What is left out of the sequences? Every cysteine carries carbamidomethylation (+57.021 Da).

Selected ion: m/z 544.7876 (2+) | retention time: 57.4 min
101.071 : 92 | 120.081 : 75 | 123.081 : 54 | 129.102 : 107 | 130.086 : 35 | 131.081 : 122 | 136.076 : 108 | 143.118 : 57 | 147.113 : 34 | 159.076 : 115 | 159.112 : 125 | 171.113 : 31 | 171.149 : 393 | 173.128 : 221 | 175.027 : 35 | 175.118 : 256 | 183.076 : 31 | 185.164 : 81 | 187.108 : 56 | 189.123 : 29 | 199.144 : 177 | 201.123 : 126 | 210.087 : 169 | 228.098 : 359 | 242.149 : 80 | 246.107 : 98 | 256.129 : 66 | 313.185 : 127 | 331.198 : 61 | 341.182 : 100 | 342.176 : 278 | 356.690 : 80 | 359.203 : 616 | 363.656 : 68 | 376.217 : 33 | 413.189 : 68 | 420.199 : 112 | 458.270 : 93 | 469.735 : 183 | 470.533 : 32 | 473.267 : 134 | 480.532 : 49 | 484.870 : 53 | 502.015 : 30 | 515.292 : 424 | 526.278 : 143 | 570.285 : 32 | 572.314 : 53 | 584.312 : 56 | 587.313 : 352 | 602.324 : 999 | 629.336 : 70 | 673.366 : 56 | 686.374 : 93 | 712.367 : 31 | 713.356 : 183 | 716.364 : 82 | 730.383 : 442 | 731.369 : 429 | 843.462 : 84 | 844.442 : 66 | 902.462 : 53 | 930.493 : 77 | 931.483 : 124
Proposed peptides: {"ASSQISGVPSR": "65%", "ASQSISGVPSR": "10%", "other": "25%"}
These differ by one swap of neighbours.
Precursor neutral mass: 1087.561 Da
Labelled peaks for the first candidate:
101.071 : 92 = imm Q | 120.081 : 75 = ? | 123.081 : 54 = ? | 129.102 : 107 = ? | 130.086 : 35 = ? | 131.081 : 122 = a2 | 136.076 : 108 = ? | 143.118 : 57 = ? | 147.113 : 34 = ? | 159.076 : 115 = b2 | 159.112 : 125 = ? | 171.113 : 31 = ? | 171.149 : 393 = ? | 173.128 : 221 = int IS-CO | 175.027 : 35 = ? | 175.118 : 256 = y1 | 183.076 : 31 = ? | 185.164 : 81 = ? | 187.108 : 56 = ? | 189.123 : 29 = ? | 199.144 : 177 = ? | 201.123 : 126 = int IS | 210.087 : 169 = ? | 228.098 : 359 = b3-H2O | 242.149 : 80 = int QI | 246.107 : 98 = b3 | 256.129 : 66 = ? | 313.185 : 127 = ? | 331.198 : 61 = ? | 341.182 : 100 = int SGVP | 342.176 : 278 = y3-NH3 | 356.690 : 80 = ? | 359.203 : 616 = y3 | 363.656 : 68 = ? | 376.217 : 33 = ? | 413.189 : 68 = ? | 420.199 : 112 = ? | 458.270 : 93 = y4 | 469.735 : 183 = ? | 470.533 : 32 = ? | 473.267 : 134 = ? | 480.532 : 49 = ? | 484.870 : 53 = ? | 502.015 : 30 = ? | 515.292 : 424 = y5 | 526.278 : 143 = ? | 570.285 : 32 = ? | 572.314 : 53 = ? | 584.312 : 56 = y6-H2O | 587.313 : 352 = ? | 602.324 : 999 = y6 | 629.336 : 70 = ? | 673.366 : 56 = ? | 686.374 : 93 = ? | 712.367 : 31 = b8-H2O | 713.356 : 183 = ? | 716.364 : 82 = ? | 730.383 : 442 = ? | 731.369 : 429 = ? | 843.462 : 84 = y8 | 844.442 : 66 = ? | 902.462 : 53 = ? | 930.493 : 77 = y9 | 931.483 : 124 = ?

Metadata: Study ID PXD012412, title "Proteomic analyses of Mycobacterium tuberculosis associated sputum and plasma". The study's record names Mycobacterium tuberculosis and Homo sapiens. Experimental condition: material: blood plasma; extract: FASP tryptic digest. Proteolysis was carried out with trypsin. Instrument = Q Exactive; fragmentation = HCD.